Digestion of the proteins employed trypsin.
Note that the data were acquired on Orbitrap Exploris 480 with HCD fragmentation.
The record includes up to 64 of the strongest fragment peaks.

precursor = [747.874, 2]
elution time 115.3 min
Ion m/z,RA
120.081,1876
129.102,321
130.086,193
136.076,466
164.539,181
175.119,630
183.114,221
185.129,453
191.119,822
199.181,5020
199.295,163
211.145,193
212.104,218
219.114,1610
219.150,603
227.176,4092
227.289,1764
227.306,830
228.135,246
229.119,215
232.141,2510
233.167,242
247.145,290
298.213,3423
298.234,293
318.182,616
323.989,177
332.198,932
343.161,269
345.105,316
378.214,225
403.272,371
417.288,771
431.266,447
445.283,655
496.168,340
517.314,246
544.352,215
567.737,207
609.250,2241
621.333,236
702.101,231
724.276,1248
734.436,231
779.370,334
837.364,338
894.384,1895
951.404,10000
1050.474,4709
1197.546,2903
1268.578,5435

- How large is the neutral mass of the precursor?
  1493.733 Da, from (m/z − 1.00728) × 2.

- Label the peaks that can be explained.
  175.12 y1 +R, 232.14 y2 +G, 496.17 y4 +C[Methylthio]D, 609.25 y5 +L, 724.28 y6 +D, 837.36 y7 +L, 894.38 y8 +G, 951.40 y9 +G, 1050.47 y10 +V, 1197.55 y11 +F, 1268.58 y12 +A, 227.18 b2 +II, 298.21 b3 +A, 445.28 b4 +F, 544.35 b5 +V, 199.18 a2, 417.29 a4, 185.13 int. IA, 191.12 int. AF-CO, 219.11 int. AF, 219.15 int. FV-CO, 228.14 int. GGL, 229.12 int. LD, 247.15 int. FV, 318.18 int. AFV, 332.20 int. IAF, 343.16 int. GGLD, 431.27 int. IAFV, 120.08 imm(F)

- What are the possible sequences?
  1. IIAFVGGLDLC[Methylthio]DGR - 99%

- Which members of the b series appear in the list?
  b2, b3, b4 and b5.

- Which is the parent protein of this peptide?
  Phospholipase D beta 1 (PLDBETA1, P93733), residues 617 to 630; number of other genes with the same peptide: 3.

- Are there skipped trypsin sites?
  Zero missed sites.

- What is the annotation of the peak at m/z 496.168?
  m/z 496.168 represents y4, namely the last 4 residues (CDGR), charge 1+.